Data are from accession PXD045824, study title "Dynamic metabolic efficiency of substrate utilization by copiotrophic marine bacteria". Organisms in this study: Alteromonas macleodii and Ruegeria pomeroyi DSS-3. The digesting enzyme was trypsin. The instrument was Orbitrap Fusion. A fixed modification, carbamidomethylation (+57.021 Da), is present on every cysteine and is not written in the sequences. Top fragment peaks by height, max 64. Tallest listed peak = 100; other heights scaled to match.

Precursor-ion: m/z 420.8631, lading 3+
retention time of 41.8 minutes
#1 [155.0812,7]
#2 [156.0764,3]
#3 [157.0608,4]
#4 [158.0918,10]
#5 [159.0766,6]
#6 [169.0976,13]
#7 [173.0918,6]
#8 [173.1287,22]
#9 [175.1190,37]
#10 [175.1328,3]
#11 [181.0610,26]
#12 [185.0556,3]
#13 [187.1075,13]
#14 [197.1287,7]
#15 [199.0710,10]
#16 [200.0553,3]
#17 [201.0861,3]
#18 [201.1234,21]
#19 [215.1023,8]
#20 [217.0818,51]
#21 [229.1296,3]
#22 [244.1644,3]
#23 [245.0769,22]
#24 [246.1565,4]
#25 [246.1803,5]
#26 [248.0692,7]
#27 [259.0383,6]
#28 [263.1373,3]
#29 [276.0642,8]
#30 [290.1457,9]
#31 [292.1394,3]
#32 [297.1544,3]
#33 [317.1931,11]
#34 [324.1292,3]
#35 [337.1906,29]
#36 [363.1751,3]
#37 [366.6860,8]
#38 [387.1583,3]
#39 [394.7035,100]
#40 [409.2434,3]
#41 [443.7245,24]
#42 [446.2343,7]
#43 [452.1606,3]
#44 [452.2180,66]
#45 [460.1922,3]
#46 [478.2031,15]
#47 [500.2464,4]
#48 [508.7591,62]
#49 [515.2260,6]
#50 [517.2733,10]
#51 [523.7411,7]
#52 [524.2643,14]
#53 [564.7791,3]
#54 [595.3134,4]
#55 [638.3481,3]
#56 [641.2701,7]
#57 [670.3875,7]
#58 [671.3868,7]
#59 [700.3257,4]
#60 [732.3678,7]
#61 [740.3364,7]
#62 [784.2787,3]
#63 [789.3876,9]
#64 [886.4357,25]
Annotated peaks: 175.12 y1, 246.16 y2, 317.19 y3, 446.23 y4, 517.27 y5, 337.19 y6(2+), 394.70 y7(2+), 452.22 y8(2+), 508.76 y9(2+), 245.08 b2, 158.09 y1-NH3, 229.13 y2-NH3, 500.25 y5-NH3, 217.08 a2, 173.09 int. AE-CO, 201.09 int. AE
Candidate: DEIDDRAEAAR
P(correct): 0.99
PTMs: none
Elemental formula: C49H81N17O22
Theoretical neutral mass: 1259.5742 Da
Matched intensity: 53%
Bond coverage: 9 of 10
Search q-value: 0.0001
Residues whose order the peaks leave open: D1-E2